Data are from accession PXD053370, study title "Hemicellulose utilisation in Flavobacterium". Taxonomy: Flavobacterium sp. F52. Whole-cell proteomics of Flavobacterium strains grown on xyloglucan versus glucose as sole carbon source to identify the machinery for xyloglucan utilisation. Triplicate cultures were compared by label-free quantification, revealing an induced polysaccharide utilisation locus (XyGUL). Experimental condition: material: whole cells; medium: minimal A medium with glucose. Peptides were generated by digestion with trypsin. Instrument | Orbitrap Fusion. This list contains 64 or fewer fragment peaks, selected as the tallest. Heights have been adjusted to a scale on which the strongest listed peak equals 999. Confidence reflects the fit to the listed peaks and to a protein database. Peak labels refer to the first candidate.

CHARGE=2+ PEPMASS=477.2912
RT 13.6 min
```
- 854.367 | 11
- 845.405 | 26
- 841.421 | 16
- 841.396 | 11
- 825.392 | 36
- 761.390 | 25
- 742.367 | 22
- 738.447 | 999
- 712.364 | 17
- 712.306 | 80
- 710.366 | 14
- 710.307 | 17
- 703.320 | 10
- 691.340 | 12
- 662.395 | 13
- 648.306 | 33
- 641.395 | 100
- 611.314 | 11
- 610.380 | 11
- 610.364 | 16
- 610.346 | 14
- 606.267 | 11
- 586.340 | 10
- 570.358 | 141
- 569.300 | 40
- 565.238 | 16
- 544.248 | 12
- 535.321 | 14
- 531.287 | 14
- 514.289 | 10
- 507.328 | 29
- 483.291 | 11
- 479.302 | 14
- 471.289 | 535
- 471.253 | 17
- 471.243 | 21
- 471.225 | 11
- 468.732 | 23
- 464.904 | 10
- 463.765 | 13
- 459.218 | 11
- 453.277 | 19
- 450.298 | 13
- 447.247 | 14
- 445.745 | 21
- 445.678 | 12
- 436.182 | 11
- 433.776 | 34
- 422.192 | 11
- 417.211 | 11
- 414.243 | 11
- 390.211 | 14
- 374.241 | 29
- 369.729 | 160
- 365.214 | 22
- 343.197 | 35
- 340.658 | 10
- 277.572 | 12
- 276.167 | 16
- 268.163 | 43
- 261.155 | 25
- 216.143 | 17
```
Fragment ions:
- 261.155: y3
- 268.163: internal PAV
- 365.214: internal PAVP
- 369.729: y8 2+
- 374.241: y4
- 433.776: y9 2+
- 471.289: y5
- 483.291: b5
- 535.321: internal PAVPIG
- 570.358: y6
- 641.395: y7
- 738.447: y8
Peptide candidates:
- SKPAVPIGGK: near certain, 99%
Modified residues: none
Chemical formula: C43H76N12O12
Calculated mass: 952.5706 Da
Error: -2.8 ppm
Explained intensity: 71%
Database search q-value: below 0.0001
Precursor neutral mass: 952.568 Da